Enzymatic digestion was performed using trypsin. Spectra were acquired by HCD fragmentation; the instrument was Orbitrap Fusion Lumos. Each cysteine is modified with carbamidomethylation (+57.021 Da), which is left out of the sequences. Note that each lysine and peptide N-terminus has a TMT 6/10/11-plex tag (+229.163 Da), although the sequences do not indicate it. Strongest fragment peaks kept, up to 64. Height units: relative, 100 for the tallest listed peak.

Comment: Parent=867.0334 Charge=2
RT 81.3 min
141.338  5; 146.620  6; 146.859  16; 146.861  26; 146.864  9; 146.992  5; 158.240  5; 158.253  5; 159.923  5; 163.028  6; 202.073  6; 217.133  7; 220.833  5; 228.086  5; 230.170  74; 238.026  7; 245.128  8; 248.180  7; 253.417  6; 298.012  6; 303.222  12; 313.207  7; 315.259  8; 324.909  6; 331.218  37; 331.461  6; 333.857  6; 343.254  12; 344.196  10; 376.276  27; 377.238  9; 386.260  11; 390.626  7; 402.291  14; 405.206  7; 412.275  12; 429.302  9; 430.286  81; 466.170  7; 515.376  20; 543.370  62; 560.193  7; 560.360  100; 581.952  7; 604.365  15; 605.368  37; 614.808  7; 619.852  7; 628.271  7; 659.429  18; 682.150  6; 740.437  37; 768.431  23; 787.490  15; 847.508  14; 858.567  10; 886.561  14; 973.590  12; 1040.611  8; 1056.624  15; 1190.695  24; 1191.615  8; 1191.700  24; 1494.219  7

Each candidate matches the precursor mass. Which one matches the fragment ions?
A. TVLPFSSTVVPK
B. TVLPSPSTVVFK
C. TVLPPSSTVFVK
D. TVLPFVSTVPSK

Answer: D

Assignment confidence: confident, 99%
Peak identities: internal PF-CO 217.13, tag ion 230.17, internal PF 245.13, a1 303.22, b1 331.22, internal PFV 344.20, y1 376.28, a2 402.29, b2-H2O 412.28, b2 430.29, a3 515.38, b3 543.37, y3 560.36, y4 659.43, b5 787.49, y6 847.51, a6 858.57, b6 886.56, b7 973.59, b8-H2O 1056.62, y9 1190.70, y9 13C 1191.70